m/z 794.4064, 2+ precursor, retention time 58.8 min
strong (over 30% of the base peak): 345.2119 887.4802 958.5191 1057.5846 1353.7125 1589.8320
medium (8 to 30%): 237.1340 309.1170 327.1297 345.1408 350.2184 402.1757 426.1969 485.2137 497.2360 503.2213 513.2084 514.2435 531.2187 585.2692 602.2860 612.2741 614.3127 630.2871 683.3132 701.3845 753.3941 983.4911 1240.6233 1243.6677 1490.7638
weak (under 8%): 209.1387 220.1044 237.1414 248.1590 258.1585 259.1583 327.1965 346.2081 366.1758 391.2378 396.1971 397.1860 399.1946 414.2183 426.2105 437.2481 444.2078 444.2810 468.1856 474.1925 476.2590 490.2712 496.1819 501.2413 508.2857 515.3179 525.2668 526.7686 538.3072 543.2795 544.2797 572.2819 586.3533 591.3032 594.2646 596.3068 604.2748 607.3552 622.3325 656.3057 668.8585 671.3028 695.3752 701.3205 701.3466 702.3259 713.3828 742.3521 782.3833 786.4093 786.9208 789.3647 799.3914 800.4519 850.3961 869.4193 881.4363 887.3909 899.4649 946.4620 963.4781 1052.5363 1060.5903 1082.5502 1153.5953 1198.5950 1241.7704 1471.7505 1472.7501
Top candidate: ESQWVASVDAAVPTK
Confidence: firm
Lower-ranked matches: none close
Elemental formula: C70H110N18O24 | Monoisotopic mass: 1586.7940 Da | Mass error: +2.7 ppm | Share of listed intensity explained: 49% | Neutral mass: 1586.798 Da
Peak assignments:
mz,ion
248.1590,y2
327.1297,b3-H2O
345.1408,b3
345.2119,y3
402.1757,internal SQW
444.2810,y4
501.2413,internal SQWV
503.2213,a4
513.2084,b4-H2O
515.3179,y5
531.2187,b4
586.3533,y6
612.2741,b5-H2O
622.3325,y12(2+)
630.2871,b5
683.3132,b6-H2O
701.3205,b6
701.3845,y7
800.4519,y8
869.4193,b8-H2O
887.4802,y9
958.5191,y10
1057.5846,y11
1243.6677,y12
1353.7125,y13-H2O

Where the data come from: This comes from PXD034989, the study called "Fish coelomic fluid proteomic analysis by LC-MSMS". The protease here was trypsin. Source instrument: timsTOF Pro.